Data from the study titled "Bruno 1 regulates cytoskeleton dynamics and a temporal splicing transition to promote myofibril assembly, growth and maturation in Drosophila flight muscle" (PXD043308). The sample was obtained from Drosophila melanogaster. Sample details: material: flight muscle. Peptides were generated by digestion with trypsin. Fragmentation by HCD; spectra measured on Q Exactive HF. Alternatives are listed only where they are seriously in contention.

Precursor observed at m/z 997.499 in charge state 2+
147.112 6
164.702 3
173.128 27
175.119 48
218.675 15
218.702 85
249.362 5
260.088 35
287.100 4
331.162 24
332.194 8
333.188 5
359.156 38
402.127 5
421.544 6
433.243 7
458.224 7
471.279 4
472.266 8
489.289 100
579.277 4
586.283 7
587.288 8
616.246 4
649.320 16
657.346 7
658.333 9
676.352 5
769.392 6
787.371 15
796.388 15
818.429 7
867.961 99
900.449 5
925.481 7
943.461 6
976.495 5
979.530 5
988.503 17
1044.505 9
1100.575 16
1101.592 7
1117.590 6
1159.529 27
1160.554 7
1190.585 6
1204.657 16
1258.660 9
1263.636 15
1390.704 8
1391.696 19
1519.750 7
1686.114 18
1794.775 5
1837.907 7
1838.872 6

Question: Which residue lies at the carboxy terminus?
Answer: The residue is arginine (R).

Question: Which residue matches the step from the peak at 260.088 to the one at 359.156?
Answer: The step is 99.068; valine (V) has residue mass 99.068 and matches it.

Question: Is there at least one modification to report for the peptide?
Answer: No, none to report.

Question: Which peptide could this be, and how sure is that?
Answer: SGDVVQGAYSLIEADGTRR
Confidence: 99%
Other possibilities: none

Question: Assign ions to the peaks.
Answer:
175.119 y1
260.088 b3
331.162 a4
359.156 b4
458.224 b5
471.279 y4-18
472.266 y4-17
489.289 y4
586.283 b6
587.288 y5-17
657.346 y6-18
658.333 y6-17
676.352 y12^2+
787.371 y7-17
818.429 y15^2+
867.961 y16^2+
900.449 y8-17
925.481 y17^2+
988.503 prec-18^2+
1100.575 y10-17
1117.590 y10
1263.636 y11-17
1391.696 y13-17
1519.750 y14-17

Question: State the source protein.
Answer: Cuticular protein 64Aa (Cpr64Aa, Q9VZG2), residues 82 to 100.